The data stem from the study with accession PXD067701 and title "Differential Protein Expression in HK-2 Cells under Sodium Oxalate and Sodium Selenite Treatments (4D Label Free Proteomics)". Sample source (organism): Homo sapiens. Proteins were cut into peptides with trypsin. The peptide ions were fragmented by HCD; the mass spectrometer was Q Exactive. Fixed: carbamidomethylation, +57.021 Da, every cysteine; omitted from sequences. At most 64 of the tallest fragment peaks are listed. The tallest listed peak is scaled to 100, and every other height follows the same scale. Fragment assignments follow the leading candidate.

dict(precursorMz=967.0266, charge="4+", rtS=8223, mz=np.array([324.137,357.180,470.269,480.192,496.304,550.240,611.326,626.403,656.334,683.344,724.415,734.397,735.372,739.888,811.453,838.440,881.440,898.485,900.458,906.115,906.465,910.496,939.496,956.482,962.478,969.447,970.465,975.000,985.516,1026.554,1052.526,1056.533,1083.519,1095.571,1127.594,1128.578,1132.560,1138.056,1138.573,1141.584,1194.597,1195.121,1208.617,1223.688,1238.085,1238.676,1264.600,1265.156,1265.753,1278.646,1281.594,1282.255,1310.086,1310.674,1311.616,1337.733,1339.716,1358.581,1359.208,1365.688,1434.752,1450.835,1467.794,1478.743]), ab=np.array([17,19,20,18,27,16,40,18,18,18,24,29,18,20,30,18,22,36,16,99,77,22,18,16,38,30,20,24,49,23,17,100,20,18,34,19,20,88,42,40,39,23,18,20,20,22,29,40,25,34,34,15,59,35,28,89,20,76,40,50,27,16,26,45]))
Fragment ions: y4 496.304, y5 611.326, y6 724.415, y7 811.453, y8 898.485, y10 1056.533, y11 1127.594, y13 1337.733, y14 1450.835, y21++ 1095.571, b4 470.269, b5 656.334, b8 985.516, b15++ 838.440, y8-NH3 881.440, DLQ internal 357.180
Top candidate: LDLQWSLEGHQLGVVSVDISHTLPIAASSSLDAHIR
Assignment confidence: probable
Theoretical neutral mass: 3864.0170 Da
Error: +15.6 ppm
Matched intensity: 27%